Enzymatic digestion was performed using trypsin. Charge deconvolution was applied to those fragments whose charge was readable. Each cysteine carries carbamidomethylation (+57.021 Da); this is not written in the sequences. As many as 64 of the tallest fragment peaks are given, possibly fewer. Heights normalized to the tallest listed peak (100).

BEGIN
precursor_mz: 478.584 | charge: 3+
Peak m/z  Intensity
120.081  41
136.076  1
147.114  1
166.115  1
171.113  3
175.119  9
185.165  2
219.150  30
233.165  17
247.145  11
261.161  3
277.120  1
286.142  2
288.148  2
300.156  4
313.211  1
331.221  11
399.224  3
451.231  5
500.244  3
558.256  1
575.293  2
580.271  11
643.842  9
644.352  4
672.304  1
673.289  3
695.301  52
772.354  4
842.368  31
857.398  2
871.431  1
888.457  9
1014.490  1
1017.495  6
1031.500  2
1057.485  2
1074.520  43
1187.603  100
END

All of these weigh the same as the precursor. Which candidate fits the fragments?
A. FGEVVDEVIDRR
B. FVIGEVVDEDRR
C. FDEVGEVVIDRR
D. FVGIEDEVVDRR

FVIGEVVDEDRR, labeled B. A count of matched b and y ions gives 4 for A, 11 for B, 4 for C and 8 for D.

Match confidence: 99%
Assigned peaks: 120.081 is immonium F, 166.115 is y2 2+, 171.113 is int(IG), 175.119 is y1, 219.150 is a2, 247.145 is b2, 286.142 is int(GEV), 288.148 is y4 2+, 300.156 is int(IGE), 313.211 is y2-H2O, 331.221 is y2, 399.224 is int(VIGE), 500.244 is y8-H2O 2+, 575.293 is y4, 643.842 is y11 2+, 672.304 is y5-H2O, 673.289 is y5-NH3, 772.354 is y6-NH3, 871.431 is y7-NH3, 888.457 is y7, 1017.495 is y8, 1057.485 is y9-NH3, 1074.520 is y9, 1187.603 is y10